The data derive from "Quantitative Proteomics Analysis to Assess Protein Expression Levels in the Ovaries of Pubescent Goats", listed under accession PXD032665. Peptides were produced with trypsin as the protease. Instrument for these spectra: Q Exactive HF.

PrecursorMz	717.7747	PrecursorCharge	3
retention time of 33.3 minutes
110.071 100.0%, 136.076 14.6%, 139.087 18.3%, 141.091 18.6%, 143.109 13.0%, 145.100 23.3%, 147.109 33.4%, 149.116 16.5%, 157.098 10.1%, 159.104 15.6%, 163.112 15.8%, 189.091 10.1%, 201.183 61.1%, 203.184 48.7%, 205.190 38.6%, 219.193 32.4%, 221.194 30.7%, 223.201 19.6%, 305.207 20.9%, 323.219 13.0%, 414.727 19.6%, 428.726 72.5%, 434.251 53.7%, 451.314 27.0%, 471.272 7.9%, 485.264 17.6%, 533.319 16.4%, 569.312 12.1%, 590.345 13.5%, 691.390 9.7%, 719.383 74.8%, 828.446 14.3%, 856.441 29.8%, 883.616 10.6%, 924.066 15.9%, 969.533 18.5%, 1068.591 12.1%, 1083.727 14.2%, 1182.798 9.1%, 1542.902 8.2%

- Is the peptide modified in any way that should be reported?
  Yes: an iTRAQ 8-plex tag on the N-terminus, an iTRAQ 8-plex tag on K10 and an iTRAQ 8-plex tag on K11.

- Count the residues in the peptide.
  Number of residues: 11.

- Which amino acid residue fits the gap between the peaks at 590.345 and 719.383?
  The observed gap, 129.038, agrees with the residue mass of glutamate (E), 129.043.

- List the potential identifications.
  * (itraq8)-EVGEHLVSIK(itraq8)K(itraq8) | confident, 99%

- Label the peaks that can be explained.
  110.071,imm(H)
157.098,int(VG)
428.726,b5++
434.251,b1
451.314,y1
485.264,b6++
533.319,b2
569.312,b8-H2O++
590.345,b3
691.390,a4
719.383,b4
828.446,a5
856.441,b5
883.616,y2
969.533,b6
1068.591,b7
1083.727,y4
1182.798,y5